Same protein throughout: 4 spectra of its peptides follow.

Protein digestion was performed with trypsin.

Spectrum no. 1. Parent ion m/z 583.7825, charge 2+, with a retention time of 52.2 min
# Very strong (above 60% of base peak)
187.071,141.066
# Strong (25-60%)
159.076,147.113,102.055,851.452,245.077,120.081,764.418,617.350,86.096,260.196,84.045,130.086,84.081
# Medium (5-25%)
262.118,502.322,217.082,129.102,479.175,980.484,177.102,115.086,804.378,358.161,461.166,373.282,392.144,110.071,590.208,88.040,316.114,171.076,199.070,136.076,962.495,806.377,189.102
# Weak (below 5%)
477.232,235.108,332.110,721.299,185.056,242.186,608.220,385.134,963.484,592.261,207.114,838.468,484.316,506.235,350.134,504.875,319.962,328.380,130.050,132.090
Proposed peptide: ADESFDEIIK
ID confidence: near certain
Peak assignments:
187.071 → b2+
159.076 → a2+
147.113 → y1+
102.055 → immonium E
851.452 → y7+
245.077 → int(DE)
120.081 → immonium F
764.418 → y6+
617.350 → y5+
86.096 → immonium L/I
260.196 → y2+
84.045 → immonium E-H2O
130.086 → y1-NH3+
84.081 → immonium K-NH3
502.322 → y4+
217.082 → int(ES)
129.102 → y1-H2O+
479.175 → int(DESF)
980.484 → y8+
358.161 → int(DEI)
373.282 → y3+
392.144 → int(FDE)
88.040 → immonium D
316.114 → b3+
199.070 → int(ES-H2O)
235.108 → int(SF)
332.110 → int(DES)
242.186 → y2-H2O+
385.134 → b4-H2O+
207.114 → int(SF-CO)
484.316 → y4-H2O+
350.134 → int(SFD)

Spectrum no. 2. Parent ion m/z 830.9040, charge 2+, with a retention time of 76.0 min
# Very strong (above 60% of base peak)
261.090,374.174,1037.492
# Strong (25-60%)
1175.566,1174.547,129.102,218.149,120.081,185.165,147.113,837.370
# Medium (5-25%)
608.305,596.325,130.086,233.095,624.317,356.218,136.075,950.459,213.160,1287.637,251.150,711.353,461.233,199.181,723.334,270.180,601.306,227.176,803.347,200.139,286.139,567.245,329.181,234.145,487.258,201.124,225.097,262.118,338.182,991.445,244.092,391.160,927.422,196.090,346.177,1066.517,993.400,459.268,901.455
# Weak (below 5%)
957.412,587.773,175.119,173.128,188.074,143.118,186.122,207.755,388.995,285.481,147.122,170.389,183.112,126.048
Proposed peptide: MELLHSINDFNEAK
ID confidence: near certain
Peak assignments:
261.090 → b2+
374.174 → b3+
1037.492 → y9+
1174.547 → y10+
129.102 → y1-H2O+
218.149 → y2+
120.081 → immonium F
147.113 → y1+
837.370 → y7+
608.305 → y5+
596.325 → a5+
130.086 → y1-NH3+
233.095 → a2+
624.317 → b5+
356.218 → int(ELL)
950.459 → y8+
1287.637 → y11+
251.150 → int(LH)
711.353 → b6+
461.233 → y4+
199.181 → int(LL-CO)
723.334 → y6+
227.176 → int(LL)
200.139 → y2-H2O+
329.181 → y3-H2O+
487.258 → b4+
201.124 → y2-NH3+
225.097 → int(HS)
262.118 → int(FN)
338.182 → int(LHS)
244.092 → int(NE)
391.160 → int(FNE)
346.177 → a3+
587.773 → y10++

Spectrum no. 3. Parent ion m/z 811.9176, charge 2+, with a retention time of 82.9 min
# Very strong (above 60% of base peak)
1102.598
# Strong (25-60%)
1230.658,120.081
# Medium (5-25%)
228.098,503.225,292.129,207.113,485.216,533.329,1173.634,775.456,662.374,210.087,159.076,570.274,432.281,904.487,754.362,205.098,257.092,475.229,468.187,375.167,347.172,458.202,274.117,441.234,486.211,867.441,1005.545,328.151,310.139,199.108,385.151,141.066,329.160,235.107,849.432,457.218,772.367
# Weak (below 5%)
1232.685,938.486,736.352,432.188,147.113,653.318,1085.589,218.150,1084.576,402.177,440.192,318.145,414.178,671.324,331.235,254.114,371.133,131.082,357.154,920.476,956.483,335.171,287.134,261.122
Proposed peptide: GTSFGAPTELETTLAK
ID confidence: near certain
Peak assignments:
1102.598 → y10+
1230.658 → y12+
120.081 → immonium F
228.098 → b3-H2O+
503.225 → b6-H2O+
292.129 → int(SFG)
207.113 → int(SF-CO)
533.329 → y5+
1173.634 → y11+
775.456 → y7+
662.374 → y6+
159.076 → b2+
570.274 → int(PTELE)
432.281 → y4+
205.098 → int(FG)
375.167 → b4-H2O+
274.117 → int(SFG-H2O)
441.234 → int(PTEL)
1005.545 → y9+
328.151 → int(PTE)
310.139 → int(PTE-H2O)
199.108 → int(PT)
141.066 → b2-H2O+
235.107 → int(SF)
432.188 → b5-H2O+
147.113 → y1+
218.150 → y2+
671.324 → int(PTELET)
331.235 → y3+
131.082 → a2+

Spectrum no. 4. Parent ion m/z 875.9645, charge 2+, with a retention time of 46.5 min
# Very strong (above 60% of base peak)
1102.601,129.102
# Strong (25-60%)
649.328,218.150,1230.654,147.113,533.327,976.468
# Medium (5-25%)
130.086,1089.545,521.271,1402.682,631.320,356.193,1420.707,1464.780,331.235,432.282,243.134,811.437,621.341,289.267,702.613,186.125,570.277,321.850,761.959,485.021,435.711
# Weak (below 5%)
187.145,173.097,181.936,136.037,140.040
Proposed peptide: KGTSFGAPTELETTLAK
ID confidence: near certain
Peak assignments:
1102.601 → y10+
129.102 → y1-H2O+
649.328 → b7+
218.150 → y2+
1230.654 → y12+
147.113 → y1+
533.327 → y5+
976.468 → b10+
130.086 → y1-NH3+
1089.545 → b11+
521.271 → b5+
1402.682 → b14-H2O+
631.320 → b7-H2O+
356.193 → b4-H2O+
1420.707 → b14+
1464.780 → y14+
331.235 → y3+
432.282 → y4+
243.134 → int(EL)
186.125 → b2+
570.277 → int(PTELE)

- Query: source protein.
  Glutamate-1-semialdehyde 2,1-aminomutase (hemL, P56115, Helicobacter pylori).

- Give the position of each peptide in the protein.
  MELLHSINDFNEAK (1-14), KGTSFGAPTELETTLAK (83-99), GTSFGAPTELETTLAK (84-99), ADESFDEIIK (419-428).

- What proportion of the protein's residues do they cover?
  41 of 430 residues (10%).